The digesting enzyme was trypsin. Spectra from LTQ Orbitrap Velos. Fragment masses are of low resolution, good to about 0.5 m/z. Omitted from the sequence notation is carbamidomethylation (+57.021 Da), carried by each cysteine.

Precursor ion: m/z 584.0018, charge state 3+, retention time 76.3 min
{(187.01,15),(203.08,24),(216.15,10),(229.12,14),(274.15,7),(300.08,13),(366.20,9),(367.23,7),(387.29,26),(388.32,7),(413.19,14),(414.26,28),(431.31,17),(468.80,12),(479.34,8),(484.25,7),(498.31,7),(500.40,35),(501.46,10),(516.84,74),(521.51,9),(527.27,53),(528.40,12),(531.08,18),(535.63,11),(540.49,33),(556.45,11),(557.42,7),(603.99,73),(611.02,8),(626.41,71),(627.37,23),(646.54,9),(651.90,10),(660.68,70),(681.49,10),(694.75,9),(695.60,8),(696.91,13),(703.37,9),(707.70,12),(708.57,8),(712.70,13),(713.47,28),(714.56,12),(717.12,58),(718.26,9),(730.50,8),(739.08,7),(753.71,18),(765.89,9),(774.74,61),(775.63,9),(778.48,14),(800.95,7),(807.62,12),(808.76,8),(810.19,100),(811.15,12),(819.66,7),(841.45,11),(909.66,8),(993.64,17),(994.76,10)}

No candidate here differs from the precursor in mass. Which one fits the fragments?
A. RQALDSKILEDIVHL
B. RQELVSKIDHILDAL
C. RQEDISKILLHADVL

Option: B; peptide: RQELVSKIDHILDAL.

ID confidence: 0.99
Explained peaks:
203.08 y(2)
431.31 y(4)
681.49 y(6)
909.66 y(8)
414.26 b(3)
527.27 b(4)
626.41 b(5)
713.47 b(6)
841.45 b(7)
535.63 b(9)²⁺
603.99 b(10)²⁺
660.68 b(11)²⁺
717.12 b(12)²⁺
774.74 b(13)²⁺
516.84 b(13)³⁺
810.19 b(14)²⁺
540.49 b(14)³⁺
778.48 y(7)-H2O
468.80 b(8)-H2O²⁺
800.95 b(14)-H2O²⁺
528.40 b(4) iso1
627.37 b(5) iso1
714.56 b(6) iso1